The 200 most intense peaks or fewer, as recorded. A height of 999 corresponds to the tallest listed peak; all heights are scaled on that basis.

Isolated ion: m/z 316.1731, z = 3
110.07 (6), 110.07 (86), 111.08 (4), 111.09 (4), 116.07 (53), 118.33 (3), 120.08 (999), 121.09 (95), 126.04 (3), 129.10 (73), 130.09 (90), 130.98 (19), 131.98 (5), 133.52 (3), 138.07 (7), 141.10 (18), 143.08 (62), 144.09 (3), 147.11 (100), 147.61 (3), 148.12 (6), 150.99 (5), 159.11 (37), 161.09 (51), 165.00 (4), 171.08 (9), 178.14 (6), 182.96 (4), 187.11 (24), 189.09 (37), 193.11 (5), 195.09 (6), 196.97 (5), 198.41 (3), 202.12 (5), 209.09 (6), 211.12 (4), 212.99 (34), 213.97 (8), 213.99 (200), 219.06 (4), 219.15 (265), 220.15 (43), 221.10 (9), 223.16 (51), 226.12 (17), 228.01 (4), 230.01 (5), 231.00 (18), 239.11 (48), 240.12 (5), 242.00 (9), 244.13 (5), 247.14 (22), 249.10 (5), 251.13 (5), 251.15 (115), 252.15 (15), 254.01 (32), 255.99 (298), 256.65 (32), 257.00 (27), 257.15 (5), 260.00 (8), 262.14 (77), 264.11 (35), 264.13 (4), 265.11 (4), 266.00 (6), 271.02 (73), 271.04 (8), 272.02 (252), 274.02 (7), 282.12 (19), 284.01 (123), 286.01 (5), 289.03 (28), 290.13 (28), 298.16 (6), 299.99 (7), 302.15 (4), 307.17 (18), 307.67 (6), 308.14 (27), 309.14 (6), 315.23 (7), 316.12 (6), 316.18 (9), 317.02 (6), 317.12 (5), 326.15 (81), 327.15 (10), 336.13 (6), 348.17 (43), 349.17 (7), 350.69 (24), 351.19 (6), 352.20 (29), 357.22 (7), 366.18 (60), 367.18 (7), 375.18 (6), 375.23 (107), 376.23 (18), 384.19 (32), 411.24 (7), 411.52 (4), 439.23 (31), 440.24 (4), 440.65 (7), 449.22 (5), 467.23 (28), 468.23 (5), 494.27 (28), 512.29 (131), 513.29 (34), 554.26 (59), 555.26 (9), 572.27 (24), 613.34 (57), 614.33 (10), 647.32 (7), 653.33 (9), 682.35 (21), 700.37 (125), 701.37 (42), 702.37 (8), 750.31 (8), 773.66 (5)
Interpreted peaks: [(147.11, "y1 +K"), (262.14, "y2 +D"), (375.23, "y3 +L"), (512.29, "y4 +H"), (256.65, "y4^2"), (613.34, "y5 +T"), (307.17, "y5^2"), (700.37, "y6 +S"), (350.69, "y6^2"), (247.14, "b2 +FV"), (129.10, "y1-H2O"), (130.09, "y1-NH3"), (244.13, "y2-H2O"), (357.22, "y3-H2O"), (494.27, "y4-H2O"), (298.16, "y5-H2O^2"), (682.35, "y6-H2O"), (219.15, "a2"), (159.11, "internal VS-CO"), (161.09, "internal ST-CO"), (171.08, "internal ST-H2O"), (187.11, "internal VS"), (189.09, "internal ST"), (211.12, "internal TH-CO"), (221.10, "internal TH-H2O"), (223.16, "internal HL-CO"), (239.11, "internal TH"), (251.15, "internal HL"), (308.14, "internal STH-H2O"), (326.15, "internal STH"), (352.20, "internal THL"), (366.18, "internal HLD"), (439.23, "internal STHL"), (467.23, "internal THLD"), (110.07, "imm. H"), (120.08, "imm. F"), (111.08, "imm. H+i"), (121.09, "imm. F+i"), (148.12, "y1+i"), (220.15, "a2+i"), (240.12, "internal TH+i"), (252.15, "internal HL+i"), (257.15, "y4^2+i"), (307.67, "y5^2+i"), (309.14, "internal STH-H2O+i"), (327.15, "internal STH+i"), (351.19, "y6^2+i"), (367.18, "internal HLD+i"), (376.23, "y3+i"), (440.24, "internal STHL+i"), (468.23, "internal THLD+i"), (513.29, "y4+i"), (701.37, "y6+i")]
Top hit: FVSTHLDK, 99%
Formula: C43H67N11O13
Calculated monoisotopic mass: 945.4920 Da
Mass error: +5.8 ppm
Measured neutral mass: 945.497 Da

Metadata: Species: Homo sapiens. The fragmentation method was HCD.